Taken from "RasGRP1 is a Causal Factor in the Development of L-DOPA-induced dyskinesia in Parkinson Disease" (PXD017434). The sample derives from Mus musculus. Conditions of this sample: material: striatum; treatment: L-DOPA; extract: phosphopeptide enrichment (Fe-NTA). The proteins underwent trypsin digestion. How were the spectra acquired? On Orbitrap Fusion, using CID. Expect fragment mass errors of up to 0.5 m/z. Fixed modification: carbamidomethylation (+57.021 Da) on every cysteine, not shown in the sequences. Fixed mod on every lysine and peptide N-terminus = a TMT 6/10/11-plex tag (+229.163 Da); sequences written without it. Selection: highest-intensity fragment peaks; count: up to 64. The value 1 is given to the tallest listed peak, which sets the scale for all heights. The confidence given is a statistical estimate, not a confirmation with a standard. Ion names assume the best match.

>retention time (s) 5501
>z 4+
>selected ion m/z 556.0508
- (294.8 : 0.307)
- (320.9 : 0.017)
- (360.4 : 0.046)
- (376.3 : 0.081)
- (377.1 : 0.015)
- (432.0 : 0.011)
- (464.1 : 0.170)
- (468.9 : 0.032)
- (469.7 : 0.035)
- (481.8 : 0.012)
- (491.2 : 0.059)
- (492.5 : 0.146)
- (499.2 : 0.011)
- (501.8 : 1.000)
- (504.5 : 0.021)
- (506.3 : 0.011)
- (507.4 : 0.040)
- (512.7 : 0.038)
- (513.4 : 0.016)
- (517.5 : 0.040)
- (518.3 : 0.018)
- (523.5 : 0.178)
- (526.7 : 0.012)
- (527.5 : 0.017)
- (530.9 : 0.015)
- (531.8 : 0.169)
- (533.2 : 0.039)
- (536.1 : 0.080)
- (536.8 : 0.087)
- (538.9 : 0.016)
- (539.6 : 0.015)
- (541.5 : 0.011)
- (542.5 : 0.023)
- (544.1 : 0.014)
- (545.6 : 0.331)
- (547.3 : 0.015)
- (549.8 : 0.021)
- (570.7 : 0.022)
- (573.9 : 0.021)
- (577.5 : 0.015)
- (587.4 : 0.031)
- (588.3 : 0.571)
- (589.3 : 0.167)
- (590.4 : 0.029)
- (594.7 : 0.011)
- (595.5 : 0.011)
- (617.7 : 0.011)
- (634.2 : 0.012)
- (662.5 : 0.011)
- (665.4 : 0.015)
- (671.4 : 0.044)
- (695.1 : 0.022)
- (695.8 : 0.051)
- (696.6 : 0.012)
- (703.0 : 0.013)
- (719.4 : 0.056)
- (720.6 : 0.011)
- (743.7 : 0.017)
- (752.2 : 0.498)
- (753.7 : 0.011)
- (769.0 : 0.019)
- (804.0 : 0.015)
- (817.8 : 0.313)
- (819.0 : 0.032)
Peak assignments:
- y1, 376.3
- y2, 491.2
- y3, 588.3
- y3^2+, 294.8
- y4, 719.4
- b10^3+, 464.1
- b11^2+, 752.2
- b11^3+, 501.8
- b12^2+, 817.8
- b12^3+, 545.6
- precursor-H3PO4^4+, 531.8
- y3 13C, 589.3
- y4 13C, 720.6
Proposed peptide: RSSVLVT(ph)HAELMPDK
Reliability: 0.80
Competing matches: RSS(ph)VLVTHAELMPDK, probability 0.10; RS(ph)SVLVTHAELMPDK, probability 0.10
From protein: DmX-like protein 2 (Dmxl2, Q8BPN8)
Species: Mus musculus